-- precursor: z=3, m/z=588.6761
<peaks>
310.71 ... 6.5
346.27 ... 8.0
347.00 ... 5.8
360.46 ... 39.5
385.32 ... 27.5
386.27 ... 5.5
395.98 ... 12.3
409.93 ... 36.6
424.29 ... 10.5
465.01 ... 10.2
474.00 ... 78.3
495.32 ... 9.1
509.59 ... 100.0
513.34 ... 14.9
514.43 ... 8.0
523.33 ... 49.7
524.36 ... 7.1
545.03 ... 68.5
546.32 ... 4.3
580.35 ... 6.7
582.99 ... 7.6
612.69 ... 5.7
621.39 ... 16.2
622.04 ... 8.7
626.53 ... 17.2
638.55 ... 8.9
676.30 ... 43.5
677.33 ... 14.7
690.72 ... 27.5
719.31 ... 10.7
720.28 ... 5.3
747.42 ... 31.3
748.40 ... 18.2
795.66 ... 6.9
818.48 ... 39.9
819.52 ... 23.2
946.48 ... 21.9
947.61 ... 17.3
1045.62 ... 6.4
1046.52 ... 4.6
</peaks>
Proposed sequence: (tmt)-GHVPVVQAAYQPLR
Confidence: 99%
Modified residues: a TMT 6/10/11-plex tag on the N-terminus; Elemental formula: C78[13C]4H131N22[15N]O20; Error: +1.1 ppm; Share of listed intensity explained: 85%; Cleavages seen: 9 of 13
Ion assignments:
<peaks>
310.71 ... 6.5 [b4^2]
346.27 ... 8.0 [none]
347.00 ... 5.8 [none]
360.46 ... 39.5 [b5^2]
385.32 ... 27.5 [y3]
386.27 ... 5.5 [y3 iso1]
395.98 ... 12.3 [none]
409.93 ... 36.6 [y7^2 or b6^2]
424.29 ... 10.5 [b2]
465.01 ... 10.2 [none]
474.00 ... 78.3 [y8^2 or b7^2]
495.32 ... 9.1 [a3 or y4-18]
509.59 ... 100.0 [b8^2]
513.34 ... 14.9 [y4]
514.43 ... 8.0 [none]
523.33 ... 49.7 [b3 or y9^2]
524.36 ... 7.1 [none]
545.03 ... 68.5 [b9^2]
546.32 ... 4.3 [none]
580.35 ... 6.7 [none]
582.99 ... 7.6 [precursor-18^3]
612.69 ... 5.7 [none]
621.39 ... 16.2 [y11^2]
622.04 ... 8.7 [none]
626.53 ... 17.2 [b10^2]
638.55 ... 8.9 [none]
676.30 ... 43.5 [y5]
677.33 ... 14.7 [y5 iso1]
690.72 ... 27.5 [b11^2]
719.31 ... 10.7 [b5]
720.28 ... 5.3 [b5 iso1]
747.42 ... 31.3 [y6]
748.40 ... 18.2 [y6 iso1]
795.66 ... 6.9 [b13^2]
818.48 ... 39.9 [y7 or b6]
819.52 ... 23.2 [none]
946.48 ... 21.9 [y8 or b7]
947.61 ... 17.3 [none]
1045.62 ... 6.4 [y9]
1046.52 ... 4.6 [y9 iso1]
</peaks>

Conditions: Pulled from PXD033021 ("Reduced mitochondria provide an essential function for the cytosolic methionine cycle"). Biological source: Paratrimastix pyriformis. Conditions of this sample: material: cells; tmt channels: differential centrifugation subcellular fractions (LOPIT). Proteins were proteolysed with trypsin. Peptides were fragmented with CID and the spectra were recorded on Orbitrap Fusion. Fragment tolerance: 0.5 m/z.